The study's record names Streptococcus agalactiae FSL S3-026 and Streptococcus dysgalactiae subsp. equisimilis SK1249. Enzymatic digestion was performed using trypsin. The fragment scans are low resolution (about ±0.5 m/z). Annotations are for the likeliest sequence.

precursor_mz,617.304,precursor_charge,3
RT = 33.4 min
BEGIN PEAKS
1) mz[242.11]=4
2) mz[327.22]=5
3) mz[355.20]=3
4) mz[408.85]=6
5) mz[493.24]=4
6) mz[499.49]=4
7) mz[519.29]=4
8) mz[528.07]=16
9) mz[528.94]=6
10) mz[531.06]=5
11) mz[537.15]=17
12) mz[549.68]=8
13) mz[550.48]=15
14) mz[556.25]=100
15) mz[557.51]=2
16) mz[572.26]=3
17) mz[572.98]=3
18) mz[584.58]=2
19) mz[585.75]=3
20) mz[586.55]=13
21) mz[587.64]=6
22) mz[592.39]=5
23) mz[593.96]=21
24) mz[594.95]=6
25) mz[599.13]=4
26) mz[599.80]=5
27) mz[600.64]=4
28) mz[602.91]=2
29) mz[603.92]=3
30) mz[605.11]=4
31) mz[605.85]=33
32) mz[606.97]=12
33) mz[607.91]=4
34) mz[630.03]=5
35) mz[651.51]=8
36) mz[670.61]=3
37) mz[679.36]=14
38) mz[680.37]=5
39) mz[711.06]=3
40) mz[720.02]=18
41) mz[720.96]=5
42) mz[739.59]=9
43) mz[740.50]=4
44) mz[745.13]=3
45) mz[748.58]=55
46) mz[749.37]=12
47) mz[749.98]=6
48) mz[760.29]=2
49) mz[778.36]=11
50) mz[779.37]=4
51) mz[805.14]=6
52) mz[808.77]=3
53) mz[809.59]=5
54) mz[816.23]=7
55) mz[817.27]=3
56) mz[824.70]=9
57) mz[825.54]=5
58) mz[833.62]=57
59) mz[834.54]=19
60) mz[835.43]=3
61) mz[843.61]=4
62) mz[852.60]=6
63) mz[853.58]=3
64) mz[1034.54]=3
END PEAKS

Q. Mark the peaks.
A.
493.24	y(4)
592.39	y(5)
679.36	y(6)
651.51	y(11)++
720.02	y(12)++
748.58	y(13)++
833.62	y(15)++
556.25	y(15)+++
242.11	b(3)
355.20	b(4)
778.36	b(8)
1034.54	b(10)
586.55	b(11)++
630.03	b(12)++
852.60	b(16)++
739.59	y(13)-H2O++
528.07	y(9)-H2O++ or y(9)-NH3++
537.15	y(9)++ or y(14)+++
593.96	y(16)+++ or y(10)++
824.70	y(15)-H2O++ or y(15)-NH3++
680.37	y(6) M+1
779.37	b(8) M+1

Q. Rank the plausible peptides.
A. ALGLGHNDQQHSVMQSK
Estimated probability: 99%